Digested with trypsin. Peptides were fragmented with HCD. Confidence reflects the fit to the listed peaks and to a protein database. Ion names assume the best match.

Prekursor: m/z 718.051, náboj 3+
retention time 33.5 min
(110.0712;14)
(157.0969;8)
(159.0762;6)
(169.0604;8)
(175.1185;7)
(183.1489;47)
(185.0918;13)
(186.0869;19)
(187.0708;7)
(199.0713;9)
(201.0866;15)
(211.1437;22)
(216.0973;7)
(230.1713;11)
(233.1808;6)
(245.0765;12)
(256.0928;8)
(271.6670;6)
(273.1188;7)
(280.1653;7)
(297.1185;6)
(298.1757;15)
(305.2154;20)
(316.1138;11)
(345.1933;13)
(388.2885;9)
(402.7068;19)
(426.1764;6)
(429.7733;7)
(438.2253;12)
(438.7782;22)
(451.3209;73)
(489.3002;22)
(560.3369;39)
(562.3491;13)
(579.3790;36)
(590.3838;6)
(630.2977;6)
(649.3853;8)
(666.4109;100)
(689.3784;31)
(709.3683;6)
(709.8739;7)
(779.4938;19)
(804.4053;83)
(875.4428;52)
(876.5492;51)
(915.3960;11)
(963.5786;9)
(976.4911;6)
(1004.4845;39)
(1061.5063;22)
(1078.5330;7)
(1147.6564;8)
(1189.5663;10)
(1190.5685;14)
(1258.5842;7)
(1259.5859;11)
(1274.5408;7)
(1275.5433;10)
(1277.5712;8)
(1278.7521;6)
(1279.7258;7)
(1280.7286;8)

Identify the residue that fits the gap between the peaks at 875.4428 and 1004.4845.
The gap equals 129.0417 and corresponds to glutamate (E), which has a residue mass of 129.0426.

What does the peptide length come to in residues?
The peptide is 15 residues long.

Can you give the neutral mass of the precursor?
Subtract 1.00728 from the m/z and multiply the result by 3: 2151.131 Da.

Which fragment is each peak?
int(SP-CO) = 157.10, int(SA) = 159.08, int(PL-CO) = 183.15, int(SP) = 185.09, int(GQ) = 186.09, int(DA) = 187.07, int(AE) = 201.09, int(PL) = 211.14, int(QS) = 216.10, int(ED) = 245.08, int(GQS) = 273.12, int(SPL-H2O) = 280.17, int(SPL) = 298.18, cleaved tag = 305.22, int(AED) = 316.11, y5-H2O++ = 429.77, y5++ = 438.78, y1 = 451.32, b2 = 489.30, b3 = 560.34, y2-NH3 = 562.35, y2 = 579.38, y3-NH3 = 649.39, y3 = 666.41, b4 = 689.38, y4 = 779.49, b5 = 804.41, b6 = 875.44, y5 = 876.55, y6 = 963.58, a7 = 976.49, b7 = 1004.48, b8 = 1061.51, b9 = 1189.57, b9 iso1 = 1190.57, b10-H2O = 1258.58, b10-H2O iso1 = 1259.59

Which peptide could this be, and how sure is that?
[TMTpro]-PSAEDAEGQSPLSQK[TMTpro]
Confidence: 99%

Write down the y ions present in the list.
y1, y2, y3, y4, y5 and y6.

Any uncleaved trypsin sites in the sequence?
The peptide contains none.

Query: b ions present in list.
b2, b3, b4, b5, b6, b7, b8 and b9.